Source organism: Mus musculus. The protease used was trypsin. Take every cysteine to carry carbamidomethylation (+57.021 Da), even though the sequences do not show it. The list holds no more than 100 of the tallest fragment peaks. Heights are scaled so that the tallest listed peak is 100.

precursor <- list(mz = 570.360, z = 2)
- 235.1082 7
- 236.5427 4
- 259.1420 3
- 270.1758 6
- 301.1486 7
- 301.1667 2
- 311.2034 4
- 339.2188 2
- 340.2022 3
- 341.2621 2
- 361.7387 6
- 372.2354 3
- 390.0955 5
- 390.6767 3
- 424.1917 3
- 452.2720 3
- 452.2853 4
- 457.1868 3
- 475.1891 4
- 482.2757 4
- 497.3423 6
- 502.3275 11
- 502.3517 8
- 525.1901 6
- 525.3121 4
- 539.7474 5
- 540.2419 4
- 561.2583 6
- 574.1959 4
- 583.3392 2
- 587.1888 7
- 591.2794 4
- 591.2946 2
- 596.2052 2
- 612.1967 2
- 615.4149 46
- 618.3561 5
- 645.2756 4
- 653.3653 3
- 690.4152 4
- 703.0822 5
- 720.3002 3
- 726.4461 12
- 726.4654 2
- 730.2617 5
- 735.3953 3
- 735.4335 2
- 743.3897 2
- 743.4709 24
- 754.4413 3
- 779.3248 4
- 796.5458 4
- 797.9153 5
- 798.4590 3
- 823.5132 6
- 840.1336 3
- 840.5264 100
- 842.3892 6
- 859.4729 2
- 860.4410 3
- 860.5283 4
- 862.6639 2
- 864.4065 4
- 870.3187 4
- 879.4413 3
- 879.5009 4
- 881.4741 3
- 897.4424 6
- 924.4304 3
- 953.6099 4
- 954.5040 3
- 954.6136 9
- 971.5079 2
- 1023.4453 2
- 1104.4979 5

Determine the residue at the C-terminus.
It is arginine (R).

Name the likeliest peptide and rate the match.
SVIPQIIITR (confidence 99%)

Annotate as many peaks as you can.
259.1420 -> y2-NH3, 372.2354 -> y6²⁺, 452.2853 -> IPQI internal, 502.3275 -> y4, 615.4149 -> y5, 726.4461 -> y6-NH3, 743.4709 -> y6, 840.5264 -> y7, 953.6099 -> y8

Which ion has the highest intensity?
The identity of the m/z 840.5264 peak is y7: the last 7 residues (PQIIITR), charge 1+.

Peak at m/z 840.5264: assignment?
Peak m/z 840.5264 -> y7: the last 7 residues (PQIIITR), charge 1+.